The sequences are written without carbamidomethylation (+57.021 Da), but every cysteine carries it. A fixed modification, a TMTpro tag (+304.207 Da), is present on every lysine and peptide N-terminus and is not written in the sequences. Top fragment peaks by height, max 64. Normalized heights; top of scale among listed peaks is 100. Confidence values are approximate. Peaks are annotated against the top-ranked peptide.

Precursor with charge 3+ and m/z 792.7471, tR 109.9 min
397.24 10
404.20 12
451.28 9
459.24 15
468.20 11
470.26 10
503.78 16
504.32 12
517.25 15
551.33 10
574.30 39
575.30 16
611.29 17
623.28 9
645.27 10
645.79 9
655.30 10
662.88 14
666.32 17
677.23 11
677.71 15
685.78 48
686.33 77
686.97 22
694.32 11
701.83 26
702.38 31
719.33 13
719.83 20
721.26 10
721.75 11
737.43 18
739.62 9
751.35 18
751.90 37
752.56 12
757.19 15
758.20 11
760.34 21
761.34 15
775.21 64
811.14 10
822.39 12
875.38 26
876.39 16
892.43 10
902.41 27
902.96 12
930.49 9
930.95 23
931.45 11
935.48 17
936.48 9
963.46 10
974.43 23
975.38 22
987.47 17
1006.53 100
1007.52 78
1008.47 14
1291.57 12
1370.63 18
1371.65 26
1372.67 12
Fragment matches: y3 +DNR = 404.20, y4 +L = 517.25, y5 +G = 574.30, y6 +W = 760.34, y7 +D = 875.38, y8 +V = 974.43, y11 +PWL = 1370.63, y11 2+ = 686.33, y17 2+ = 963.46, b5 = 822.39, b6 +L = 935.48, b7 +A = 1006.53, b9 2+ +PW = 645.27, b10 2+ +L = 702.38, b11 2+ +V = 751.90, b13 2+ +DW = 902.41, b14 2+ +G = 930.95, b15 2+ +L = 987.47, b4 or y12 2+ = 721.26, y5 M+1 = 575.30, y7 M+1 = 876.39, b6 M+1 = 936.48, b7 M+1 = 1007.52
Candidates, best first:
* FGPDTLAPWLVDWGLDNR: secure
Mods: only the fixed ones | Chemical formula: C105[13C]7H163N25[15N]2O30 | Monoisotopic mass: 2375.2235 Da | Mass error: -1.7 ppm | Explained intensity: 50% | Cleavages seen: 11 of 17 | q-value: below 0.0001 | Species: Streptomyces formicae | Residues the ladder does not order: G2-T5, P8-W9, D16-R18

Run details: The sample comes from Streptomyces formicae. Digestion protease: trypsin. Measured on Orbitrap Eclipse (CID). Expect fragment mass errors of up to 0.5 m/z.